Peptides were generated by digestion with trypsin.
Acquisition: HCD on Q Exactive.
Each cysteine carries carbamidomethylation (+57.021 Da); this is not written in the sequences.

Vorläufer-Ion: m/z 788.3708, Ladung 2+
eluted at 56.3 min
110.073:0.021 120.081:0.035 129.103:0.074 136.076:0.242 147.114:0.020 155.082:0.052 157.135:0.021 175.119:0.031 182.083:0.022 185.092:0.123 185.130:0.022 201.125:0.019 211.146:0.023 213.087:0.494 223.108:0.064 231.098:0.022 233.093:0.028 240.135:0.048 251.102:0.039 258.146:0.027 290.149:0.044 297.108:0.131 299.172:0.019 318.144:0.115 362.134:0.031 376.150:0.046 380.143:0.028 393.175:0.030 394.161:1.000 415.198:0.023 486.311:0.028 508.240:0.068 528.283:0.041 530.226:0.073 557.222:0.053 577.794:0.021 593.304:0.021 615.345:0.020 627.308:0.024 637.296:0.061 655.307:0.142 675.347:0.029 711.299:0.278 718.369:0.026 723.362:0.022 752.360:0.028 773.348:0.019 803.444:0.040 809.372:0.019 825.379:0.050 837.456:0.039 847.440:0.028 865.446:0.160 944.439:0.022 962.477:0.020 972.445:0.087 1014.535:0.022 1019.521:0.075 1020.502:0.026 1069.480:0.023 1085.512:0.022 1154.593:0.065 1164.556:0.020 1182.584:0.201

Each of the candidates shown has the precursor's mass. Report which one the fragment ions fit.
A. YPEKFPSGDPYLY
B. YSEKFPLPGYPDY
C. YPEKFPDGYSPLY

Final answer: B, YSEKFPLPGYPDY.

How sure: 99%
Ions assigned: y3 (394.161), PD internal (213.087), y6 (711.299), Y immonium (136.076), b10 (1182.584), b7 (865.446), b5 (655.307), y2 (297.108), PD-28 internal (185.092), PGY internal (318.144), b9 (1019.521), PGYPD internal (530.226), b4 (508.240), a10 (1154.593), a2 (223.108), b5-18 (637.296), y4 (557.222), PG internal (155.082), EK-18 internal (240.135), y3-18 (376.150), PLPGY internal (528.283), b2 (251.102), F immonium (120.081), b3-18 (362.134), b6 (752.360), b7-18 (847.440), KFPL internal (486.311), b3 (380.143), b2-18 (233.093), EK internal (258.146), PL internal (211.146), PGYP internal (415.198), y1 (182.083)